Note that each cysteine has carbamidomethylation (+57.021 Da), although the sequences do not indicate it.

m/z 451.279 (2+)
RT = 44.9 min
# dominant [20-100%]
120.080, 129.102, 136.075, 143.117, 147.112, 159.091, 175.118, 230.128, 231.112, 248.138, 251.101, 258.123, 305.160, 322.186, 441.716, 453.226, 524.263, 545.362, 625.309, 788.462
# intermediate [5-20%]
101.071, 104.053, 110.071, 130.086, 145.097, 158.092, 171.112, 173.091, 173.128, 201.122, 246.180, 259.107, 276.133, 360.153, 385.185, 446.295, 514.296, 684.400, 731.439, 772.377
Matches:
* LGWVTVVK	firm
Modifications: none; Chemical formula: C44H72N10O10; Calculated mass: 900.5433 Da; Intensity explained: 23%; Cleavages seen: 6 of 7; Protein match: Adenylyl cyclase-associated protein (LOC116292297, A0A6P8HGA7); Specificity: one end was not made by the enzyme
Ion assignments:
- Imm-W, 159.091
- y7, 788.462
- y1-H2O, 129.102
- a2, 143.117
- y1, 147.112
- y5, 545.362
- b2, 171.112
- y4, 446.295
- y1-NH3, 130.086
- y2, 246.180
- y6, 731.439

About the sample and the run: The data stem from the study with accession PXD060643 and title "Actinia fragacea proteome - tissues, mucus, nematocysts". Organism: Actinia fragacea. Sample details: extract: SDT buffer protein extract, trypsin digest. Proteolysis was carried out with trypsin. For these measurements the instrument was Q Exactive HF.